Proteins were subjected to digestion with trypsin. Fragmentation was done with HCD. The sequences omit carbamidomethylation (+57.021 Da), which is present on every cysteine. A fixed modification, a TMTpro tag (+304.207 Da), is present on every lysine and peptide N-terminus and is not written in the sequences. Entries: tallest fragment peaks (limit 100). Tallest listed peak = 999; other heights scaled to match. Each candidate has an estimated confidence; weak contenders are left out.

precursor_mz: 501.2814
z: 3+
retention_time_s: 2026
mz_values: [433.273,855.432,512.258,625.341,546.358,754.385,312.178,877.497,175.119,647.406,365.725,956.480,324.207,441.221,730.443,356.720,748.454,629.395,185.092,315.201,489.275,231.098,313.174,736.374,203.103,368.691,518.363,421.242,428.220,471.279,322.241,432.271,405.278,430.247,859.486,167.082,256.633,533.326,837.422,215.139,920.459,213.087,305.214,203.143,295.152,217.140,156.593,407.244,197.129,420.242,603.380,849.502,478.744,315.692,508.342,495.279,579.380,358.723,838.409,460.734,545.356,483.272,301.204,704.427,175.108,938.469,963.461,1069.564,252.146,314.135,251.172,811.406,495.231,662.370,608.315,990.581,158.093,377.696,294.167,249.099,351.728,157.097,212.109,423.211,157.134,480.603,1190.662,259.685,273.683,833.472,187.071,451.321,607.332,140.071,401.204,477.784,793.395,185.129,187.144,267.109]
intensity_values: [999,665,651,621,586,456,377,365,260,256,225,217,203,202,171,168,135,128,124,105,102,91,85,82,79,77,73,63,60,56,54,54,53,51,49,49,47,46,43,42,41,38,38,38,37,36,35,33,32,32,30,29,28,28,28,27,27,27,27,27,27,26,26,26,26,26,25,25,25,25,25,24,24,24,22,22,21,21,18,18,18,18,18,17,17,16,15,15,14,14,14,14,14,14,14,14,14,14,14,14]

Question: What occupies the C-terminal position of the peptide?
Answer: The residue is arginine (R).

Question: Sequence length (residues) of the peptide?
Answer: 10 residues in total.

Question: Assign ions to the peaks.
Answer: 175.119 [y1 +R]; 312.178 [y2 +H]; 156.593 [y2²⁺]; 441.221 [y3 +E]; 512.258 [y4 +A]; 256.633 [y4²⁺]; 625.341 [y5 +L]; 313.174 [y5²⁺]; 754.385 [y6 +E]; 377.696 [y6²⁺]; 855.432 [y7 +T]; 428.220 [y7²⁺]; 956.480 [y8 +T]; 478.744 [y8²⁺]; 1069.564 [y9 +I]; 433.273 [b1 +Q]; 546.358 [b2 +I]; 647.406 [b3 +T]; 748.454 [b4 +T]; 877.497 [b5 +E]; 990.581 [b6 +L]; 1190.662 [b8 +AE]; 158.093 [y1-NH3]; 294.167 [y2-H2O]; 295.152 [y2-NH3]; 423.211 [y3-H2O]; 212.109 [y3-H2O²⁺]; 495.231 [y4-NH3]; 607.332 [y5-H2O]; 608.315 [y5-NH3]; 736.374 [y6-H2O]; 368.691 [y6-H2O²⁺]; 837.422 [y7-H2O]; 838.409 [y7-NH3]; 938.469 [y8-H2O]; 629.395 [b3-H2O]; 730.443 [b4-H2O]; 859.486 [b5-H2O]; 405.278 [a1]; 518.363 [a2]; 849.502 [a5]; 495.279 [precursor-H2O³⁺]; 157.134 [LA-CO internal]; 175.108 [TT-CO internal]; 185.092 [TT-H2O internal]; 185.129 [LA internal]; 187.144 [IT-CO internal]; 197.129 [IT-H2O internal]; 203.103 [TT internal]; 213.087 [TE-H2O internal]; 215.139 [IT internal]; 231.098 [TE internal]; 249.099 [EH-H2O internal]; 267.109 [EH internal]; 305.214 [whole tag]

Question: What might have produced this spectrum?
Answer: QITTELAEHR
Estimated confidence: almost certain, 99%

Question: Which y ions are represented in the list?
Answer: y1, y2, y3, y4, y5, y6, y7, y8 and y9.